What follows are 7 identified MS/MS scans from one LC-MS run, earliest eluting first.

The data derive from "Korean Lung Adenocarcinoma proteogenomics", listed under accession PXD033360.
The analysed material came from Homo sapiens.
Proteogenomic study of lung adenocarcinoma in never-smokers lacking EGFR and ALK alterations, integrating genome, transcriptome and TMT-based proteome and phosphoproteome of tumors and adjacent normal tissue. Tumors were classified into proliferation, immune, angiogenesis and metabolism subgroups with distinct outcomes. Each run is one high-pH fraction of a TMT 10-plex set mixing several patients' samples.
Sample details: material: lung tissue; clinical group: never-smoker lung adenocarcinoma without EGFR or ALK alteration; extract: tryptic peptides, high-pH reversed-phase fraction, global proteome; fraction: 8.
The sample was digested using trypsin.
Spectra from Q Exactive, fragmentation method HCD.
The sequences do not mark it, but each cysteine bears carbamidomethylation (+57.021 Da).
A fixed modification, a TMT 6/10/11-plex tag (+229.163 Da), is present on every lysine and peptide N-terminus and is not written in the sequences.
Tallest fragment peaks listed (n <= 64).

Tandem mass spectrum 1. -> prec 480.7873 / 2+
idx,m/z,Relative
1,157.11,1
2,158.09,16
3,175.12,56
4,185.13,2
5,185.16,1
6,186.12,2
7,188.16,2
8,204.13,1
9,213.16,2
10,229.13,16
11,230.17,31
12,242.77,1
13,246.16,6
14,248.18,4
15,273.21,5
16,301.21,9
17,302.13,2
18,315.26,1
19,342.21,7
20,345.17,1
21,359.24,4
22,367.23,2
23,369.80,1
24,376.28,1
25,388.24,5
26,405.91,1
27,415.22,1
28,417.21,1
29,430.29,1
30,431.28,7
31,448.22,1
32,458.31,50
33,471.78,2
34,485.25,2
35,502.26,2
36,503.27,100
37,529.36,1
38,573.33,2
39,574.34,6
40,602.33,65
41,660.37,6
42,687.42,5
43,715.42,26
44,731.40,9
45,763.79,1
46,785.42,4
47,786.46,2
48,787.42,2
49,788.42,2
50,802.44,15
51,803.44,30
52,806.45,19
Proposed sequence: ASDVLAR (0.99)
Theoretical neutral mass: 959.5603 Da; Cleavages seen: 6 of 6; Precursor neutral mass: 959.560 Da
Annotated peaks:
  157.11 y1-H2O
  158.09 y1-NH3
  175.12 y1
  185.13 internal LA
  185.16 internal VL-CO
  213.16 internal VL
  229.13 y2-NH3
  230.17 whole tag
  246.16 y2
  273.21 a1
  301.21 b1
  302.13 internal SDV
  342.21 y3-NH3
  359.24 y3
  388.24 b2
  415.22 internal SDVL
  458.31 y4
  471.78 precursor-H2O++
  485.25 b3-H2O
  503.27 b3
  573.33 y5
  574.34 a4
  602.33 b4
  660.37 y6
  687.42 a5
  715.42 b5
  786.46 b6

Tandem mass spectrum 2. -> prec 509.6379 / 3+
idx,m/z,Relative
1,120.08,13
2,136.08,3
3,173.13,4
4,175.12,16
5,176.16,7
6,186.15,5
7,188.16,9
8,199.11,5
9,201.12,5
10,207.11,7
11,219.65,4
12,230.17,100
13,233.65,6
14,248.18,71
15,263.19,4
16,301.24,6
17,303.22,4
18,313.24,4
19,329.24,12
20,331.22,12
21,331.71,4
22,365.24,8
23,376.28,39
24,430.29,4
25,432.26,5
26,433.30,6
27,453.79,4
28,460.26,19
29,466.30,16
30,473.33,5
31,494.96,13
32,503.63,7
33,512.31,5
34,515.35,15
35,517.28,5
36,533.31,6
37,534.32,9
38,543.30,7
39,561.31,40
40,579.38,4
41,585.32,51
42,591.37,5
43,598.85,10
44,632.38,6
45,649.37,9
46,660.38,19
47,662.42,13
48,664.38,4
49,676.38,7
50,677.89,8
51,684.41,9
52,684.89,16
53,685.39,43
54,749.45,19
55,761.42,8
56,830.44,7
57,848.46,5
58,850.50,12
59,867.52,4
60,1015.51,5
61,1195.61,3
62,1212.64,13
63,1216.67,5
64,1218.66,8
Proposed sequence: TETVTSFRK (0.99)
Theoretical neutral mass: 1525.8870 Da; Cleavages seen: 7 of 8; Precursor neutral mass: 1525.892 Da
Annotated peaks:
  120.08 Imm-F
  230.17 whole tag
  303.22 a1
  331.22 b1
  331.71 y3-NH3++
  376.28 y1
  432.26 a2
  460.26 b2
  503.63 precursor-H2O+++
  515.35 y2-NH3
  533.31 a3
  534.32 y7++
  543.30 b3-H2O
  561.31 b3
  598.85 y8++
  632.38 a4
  660.38 b4
  662.42 y3-NH3
  749.45 y4-NH3
  761.42 b5
  830.44 b6-H2O
  848.46 b6
  850.50 y5-NH3
  867.52 y5

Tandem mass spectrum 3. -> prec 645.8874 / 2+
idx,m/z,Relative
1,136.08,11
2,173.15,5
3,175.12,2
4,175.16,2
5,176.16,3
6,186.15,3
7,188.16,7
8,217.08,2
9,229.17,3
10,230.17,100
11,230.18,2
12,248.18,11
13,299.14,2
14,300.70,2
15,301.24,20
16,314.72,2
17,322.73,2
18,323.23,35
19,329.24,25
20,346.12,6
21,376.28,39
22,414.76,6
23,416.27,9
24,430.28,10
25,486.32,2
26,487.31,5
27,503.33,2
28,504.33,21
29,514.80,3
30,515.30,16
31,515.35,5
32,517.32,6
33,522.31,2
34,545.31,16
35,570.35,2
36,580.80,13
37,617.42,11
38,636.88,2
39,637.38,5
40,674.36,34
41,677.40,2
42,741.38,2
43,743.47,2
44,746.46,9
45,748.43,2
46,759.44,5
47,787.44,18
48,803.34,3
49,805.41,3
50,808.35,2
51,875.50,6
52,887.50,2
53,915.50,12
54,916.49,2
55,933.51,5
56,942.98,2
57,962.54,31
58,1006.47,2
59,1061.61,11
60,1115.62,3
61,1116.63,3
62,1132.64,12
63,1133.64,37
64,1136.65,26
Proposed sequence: VSEEIQK (0.99)
Theoretical neutral mass: 1289.7597 Da; Cleavages seen: 6 of 6; Precursor neutral mass: 1289.760 Da
Annotated peaks:
  217.08 internal SE
  230.17 whole tag
  301.24 a1
  329.24 b1
  346.12 internal SEE
  376.28 y1
  416.27 b2
  486.32 y2-H2O
  487.31 y2-NH3
  504.33 y2
  517.32 a3
  545.31 b3
  617.42 y3
  636.88 precursor-H2O++
  637.38 precursor-NH3++
  674.36 b4
  746.46 y4
  759.44 a5
  787.44 b5
  875.50 y5
  887.50 a6
  915.50 b6
  962.54 y6

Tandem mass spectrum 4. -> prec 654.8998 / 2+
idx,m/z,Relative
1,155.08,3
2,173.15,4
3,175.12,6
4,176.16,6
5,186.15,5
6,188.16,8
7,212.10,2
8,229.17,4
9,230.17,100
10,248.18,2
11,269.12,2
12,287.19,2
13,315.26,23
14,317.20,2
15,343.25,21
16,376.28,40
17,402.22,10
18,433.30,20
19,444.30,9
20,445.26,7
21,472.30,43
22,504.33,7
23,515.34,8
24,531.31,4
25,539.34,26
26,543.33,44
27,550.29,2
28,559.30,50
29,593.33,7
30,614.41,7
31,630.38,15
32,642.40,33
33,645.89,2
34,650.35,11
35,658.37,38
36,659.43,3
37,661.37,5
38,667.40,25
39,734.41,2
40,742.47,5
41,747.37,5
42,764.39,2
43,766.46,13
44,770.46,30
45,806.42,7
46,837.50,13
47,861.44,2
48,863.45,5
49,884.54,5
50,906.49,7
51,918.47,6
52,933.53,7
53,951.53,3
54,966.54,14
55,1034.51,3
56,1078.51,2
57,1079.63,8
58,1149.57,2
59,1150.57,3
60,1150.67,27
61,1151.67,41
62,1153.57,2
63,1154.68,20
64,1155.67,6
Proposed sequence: LEAVQYK (0.99)
Theoretical neutral mass: 1307.7855 Da; Cleavages seen: 6 of 6; Precursor neutral mass: 1307.785 Da
Annotated peaks:
  230.17 whole tag
  315.26 a1
  343.25 b1
  376.28 y1
  444.30 a2
  472.30 b2
  515.34 a3
  539.34 y2
  543.33 b3
  614.41 a4
  642.40 b4
  645.89 precursor-H2O++
  667.40 y3
  742.47 a5
  766.46 y4
  770.46 b5
  837.50 y5
  933.53 b6
  966.54 y6

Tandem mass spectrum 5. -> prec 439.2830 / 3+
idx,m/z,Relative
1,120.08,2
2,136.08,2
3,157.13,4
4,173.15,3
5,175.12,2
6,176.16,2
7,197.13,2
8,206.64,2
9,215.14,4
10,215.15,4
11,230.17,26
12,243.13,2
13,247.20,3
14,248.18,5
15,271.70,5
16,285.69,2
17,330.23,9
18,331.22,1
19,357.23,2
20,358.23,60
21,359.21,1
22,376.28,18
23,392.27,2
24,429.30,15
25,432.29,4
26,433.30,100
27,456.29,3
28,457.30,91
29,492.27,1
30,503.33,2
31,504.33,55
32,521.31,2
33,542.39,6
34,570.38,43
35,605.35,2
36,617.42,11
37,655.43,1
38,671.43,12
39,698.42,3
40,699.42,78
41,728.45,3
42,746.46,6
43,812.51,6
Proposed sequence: QVIELAGK (0.99)
Theoretical neutral mass: 1314.8277 Da; Cleavages seen: 7 of 7; Precursor neutral mass: 1314.827 Da
Annotated peaks:
  215.14 internal IE-CO
  230.17 whole tag
  243.13 internal IE
  330.23 a1
  358.23 b1
  376.28 y1
  429.30 a2
  433.30 y2
  457.30 b2
  504.33 y3
  542.39 a3
  570.38 b3
  617.42 y4
  671.43 a4
  699.42 b4
  728.45 y5-H2O
  746.46 y5
  812.51 b5

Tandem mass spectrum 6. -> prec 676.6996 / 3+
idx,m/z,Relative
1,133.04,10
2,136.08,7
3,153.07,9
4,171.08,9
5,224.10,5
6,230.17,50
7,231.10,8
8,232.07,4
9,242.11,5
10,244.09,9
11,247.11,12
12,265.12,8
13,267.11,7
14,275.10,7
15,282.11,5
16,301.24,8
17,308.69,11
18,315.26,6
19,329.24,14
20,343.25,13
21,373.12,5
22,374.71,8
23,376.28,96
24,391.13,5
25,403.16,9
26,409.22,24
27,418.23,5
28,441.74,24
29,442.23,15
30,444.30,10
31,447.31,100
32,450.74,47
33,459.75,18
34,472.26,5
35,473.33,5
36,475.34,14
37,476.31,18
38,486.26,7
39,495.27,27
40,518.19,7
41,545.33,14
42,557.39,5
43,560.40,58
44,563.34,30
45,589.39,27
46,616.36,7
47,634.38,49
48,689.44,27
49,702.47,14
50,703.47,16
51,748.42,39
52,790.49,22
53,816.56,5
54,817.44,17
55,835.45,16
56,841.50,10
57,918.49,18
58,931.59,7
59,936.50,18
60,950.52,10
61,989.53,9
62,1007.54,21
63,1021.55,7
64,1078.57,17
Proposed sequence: VFSANSTAACTELAK (0.99)
Theoretical neutral mass: 2027.0763 Da; Cleavages seen: 14 of 14; Precursor neutral mass: 2027.077 Da
Annotated peaks:
  133.04 Imm-C(cam)
  230.17 whole tag
  231.10 internal TE
  232.07 internal AC
  301.24 a1
  329.24 b1
  373.12 internal CTE-H2O
  376.28 y1
  391.13 internal CTE
  447.31 y2
  476.31 b2
  545.33 b3-H2O
  560.40 y3
  563.34 b3
  616.36 b4-H2O
  634.38 b4
  689.44 y4
  748.42 b5
  790.49 y5
  817.44 b6-H2O
  835.45 b6
  918.49 b7-H2O
  936.50 b7
  950.52 y6
  989.53 b8-H2O
  1007.54 b8
  1021.55 y7
  1078.57 b9

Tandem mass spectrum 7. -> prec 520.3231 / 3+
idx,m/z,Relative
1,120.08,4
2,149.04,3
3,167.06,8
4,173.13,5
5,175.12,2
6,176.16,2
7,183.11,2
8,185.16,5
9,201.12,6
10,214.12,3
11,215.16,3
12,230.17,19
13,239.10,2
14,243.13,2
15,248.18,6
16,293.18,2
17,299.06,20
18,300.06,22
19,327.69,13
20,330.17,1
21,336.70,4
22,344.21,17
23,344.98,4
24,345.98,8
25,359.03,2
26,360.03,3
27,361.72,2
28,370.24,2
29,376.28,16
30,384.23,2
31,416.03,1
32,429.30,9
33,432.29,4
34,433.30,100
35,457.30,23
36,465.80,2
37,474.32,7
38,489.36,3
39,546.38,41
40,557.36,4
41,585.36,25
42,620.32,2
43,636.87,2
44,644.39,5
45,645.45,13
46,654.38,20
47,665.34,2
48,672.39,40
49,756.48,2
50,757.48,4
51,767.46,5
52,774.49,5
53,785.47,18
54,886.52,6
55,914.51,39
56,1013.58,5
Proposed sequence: NIQSLEVIGK (0.99)
Theoretical neutral mass: 1557.9496 Da; Cleavages seen: 9 of 9; Precursor neutral mass: 1557.947 Da
Annotated peaks:
  173.13 internal SL-CO
  183.11 internal SL-H2O
  201.12 internal SL
  230.17 whole tag
  243.13 internal LE
  330.17 internal SLE
  344.21 b1
  376.28 y1
  429.30 a2
  433.30 y2
  457.30 b2
  546.38 y3
  557.36 a3
  585.36 b3
  644.39 a4
  645.45 y4
  654.38 b4-H2O
  672.39 b4
  756.48 y5-H2O
  757.48 a5
  767.46 b5-H2O
  774.49 y5
  785.47 b5
  886.52 a6
  914.51 b6
  1013.58 b7